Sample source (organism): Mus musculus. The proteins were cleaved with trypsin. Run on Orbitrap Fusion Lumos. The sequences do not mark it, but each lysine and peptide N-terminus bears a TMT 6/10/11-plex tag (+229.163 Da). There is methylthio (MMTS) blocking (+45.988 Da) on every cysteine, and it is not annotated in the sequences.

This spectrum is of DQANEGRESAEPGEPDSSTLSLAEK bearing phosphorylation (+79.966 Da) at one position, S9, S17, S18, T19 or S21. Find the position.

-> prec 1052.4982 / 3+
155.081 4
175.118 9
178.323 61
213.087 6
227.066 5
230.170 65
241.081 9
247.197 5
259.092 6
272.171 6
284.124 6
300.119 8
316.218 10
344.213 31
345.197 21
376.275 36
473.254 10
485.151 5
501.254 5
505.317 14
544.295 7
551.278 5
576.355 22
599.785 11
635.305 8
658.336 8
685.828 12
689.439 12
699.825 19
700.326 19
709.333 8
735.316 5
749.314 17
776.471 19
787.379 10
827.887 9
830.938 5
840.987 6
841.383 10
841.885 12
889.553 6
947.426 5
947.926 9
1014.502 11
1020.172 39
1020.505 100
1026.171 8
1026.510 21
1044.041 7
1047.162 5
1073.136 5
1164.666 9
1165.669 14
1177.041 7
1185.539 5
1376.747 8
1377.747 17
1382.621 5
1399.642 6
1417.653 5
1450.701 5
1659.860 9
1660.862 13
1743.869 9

Ion(s) y(9) at 1164.666, y(11) at 1376.747 and y(14) at 1659.860: match for S9, no match for S17. What is seen for y(9) at 1164.666, y(11) at 1376.747 and y(14) at 1659.860 fits S9 and does not fit S18. The assignment to S9 agrees with y(9) at 1164.666, y(11) at 1376.747 and y(14) at 1659.860, while the assignment to T19 does not. The peptide is DQANEGRES[Phospho]AEPGEPDSSTLSLAEK; the site is S9.

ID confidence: 0.99
Labelled peaks: 376.275 is y(1), 505.317 is y(2), 576.355 is y(3), 689.439 is y(4), 776.471 is y(5), 889.553 is y(6), 1164.666 is y(9), 1376.747 is y(11), 1659.860 is y(14), 345.197 is b(1), 473.254 is b(2), 544.295 is b(3), 658.336 is b(4), 787.379 is b(5), 599.785 is b(9)-H3PO4²⁺, 635.305 is b(10)-H3PO4²⁺, 699.825 is b(11)-H3PO4²⁺, 841.383 is b(14)-H3PO4²⁺, 947.426 is b(16)-H3PO4²⁺, 284.124 is int. EPG, 300.119 is int. PDS, 230.170 is intact tag, 700.326 is b(11)-H3PO4²⁺ 13C, 841.885 is b(14)-H3PO4²⁺ 13C, 947.926 is b(16)-H3PO4²⁺ 13C, 1660.862 is y(14) 13C